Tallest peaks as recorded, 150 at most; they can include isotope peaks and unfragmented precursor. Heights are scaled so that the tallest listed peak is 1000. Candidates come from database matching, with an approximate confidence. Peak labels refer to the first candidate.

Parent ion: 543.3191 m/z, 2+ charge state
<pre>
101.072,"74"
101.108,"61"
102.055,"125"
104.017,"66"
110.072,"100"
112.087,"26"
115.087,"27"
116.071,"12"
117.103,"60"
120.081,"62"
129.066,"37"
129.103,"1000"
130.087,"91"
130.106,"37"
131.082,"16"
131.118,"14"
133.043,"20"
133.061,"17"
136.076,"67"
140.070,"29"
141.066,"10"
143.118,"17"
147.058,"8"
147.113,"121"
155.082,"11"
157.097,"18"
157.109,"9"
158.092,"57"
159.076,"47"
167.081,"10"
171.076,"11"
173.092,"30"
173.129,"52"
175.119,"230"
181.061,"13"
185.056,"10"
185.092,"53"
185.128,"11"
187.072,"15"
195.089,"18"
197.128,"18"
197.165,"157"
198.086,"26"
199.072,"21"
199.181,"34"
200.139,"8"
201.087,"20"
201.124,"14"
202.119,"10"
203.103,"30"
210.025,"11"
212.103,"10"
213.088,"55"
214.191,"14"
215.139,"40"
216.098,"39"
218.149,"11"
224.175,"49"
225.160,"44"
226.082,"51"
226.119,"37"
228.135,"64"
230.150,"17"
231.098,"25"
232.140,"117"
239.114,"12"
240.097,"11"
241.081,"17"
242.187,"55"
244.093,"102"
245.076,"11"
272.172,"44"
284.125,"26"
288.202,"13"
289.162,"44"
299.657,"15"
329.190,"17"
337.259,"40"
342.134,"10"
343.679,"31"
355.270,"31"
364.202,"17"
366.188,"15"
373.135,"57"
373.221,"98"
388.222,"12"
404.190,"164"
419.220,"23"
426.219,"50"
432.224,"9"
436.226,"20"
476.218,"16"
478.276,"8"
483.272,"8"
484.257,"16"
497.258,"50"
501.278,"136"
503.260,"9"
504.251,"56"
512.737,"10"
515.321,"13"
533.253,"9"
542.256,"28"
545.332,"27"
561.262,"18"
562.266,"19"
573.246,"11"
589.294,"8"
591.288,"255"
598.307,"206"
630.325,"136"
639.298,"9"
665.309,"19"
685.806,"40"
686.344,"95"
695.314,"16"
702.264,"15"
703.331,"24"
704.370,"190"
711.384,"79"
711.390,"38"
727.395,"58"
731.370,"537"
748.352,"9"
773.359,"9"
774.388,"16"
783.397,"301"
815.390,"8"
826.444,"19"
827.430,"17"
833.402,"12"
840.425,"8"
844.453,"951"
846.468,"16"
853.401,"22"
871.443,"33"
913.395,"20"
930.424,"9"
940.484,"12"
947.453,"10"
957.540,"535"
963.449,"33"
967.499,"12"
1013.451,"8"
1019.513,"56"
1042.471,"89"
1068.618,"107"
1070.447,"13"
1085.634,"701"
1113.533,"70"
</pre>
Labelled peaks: y1 +R 175.119 | y3 +PT 373.221 | y4 +Q 501.278 | y5 +E 630.325 | y6 +T 731.370 | y6²⁺ 366.188 | y7 +L 844.453 | y8 +L 957.540 | b2 +KL 242.187 | b3 +L 355.270 | y1-H2O 157.109 | y1-NH3 158.092 | y4-H2O 483.272 | y4-NH3 484.257 | y7-H2O 826.444 | y7-NH3 827.430 | b2-H2O 224.175 | b2-NH3 225.160 | b3-H2O 337.259 | a1 101.108 | a2 214.191 | precursor 1085.634 | imm Q 101.072 | imm E 102.055 | imm R-NH3 112.087
Interpretation: KLLTEQPTR (high, 99%)
Elemental formula: C47H84N14O15
Intensity explained: 41%
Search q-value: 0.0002
From protein: Uncharacterized protein (Tb11.02.3080, Q385M7)
Protein positions: 424-432
Species: Trypanosoma brucei
Neutral mass: 1084.624 Da
Order not fixed by the main ion series: P7-T8

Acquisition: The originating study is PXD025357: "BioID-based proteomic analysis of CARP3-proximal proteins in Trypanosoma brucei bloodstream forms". The origin of the sample is Trypanosoma brucei. Sample conditions: material: cells; time: bloodstream form. The protease used was trypsin. The instrument was Q Exactive. The software merged each recognised isotope cluster into one peak at charge 1.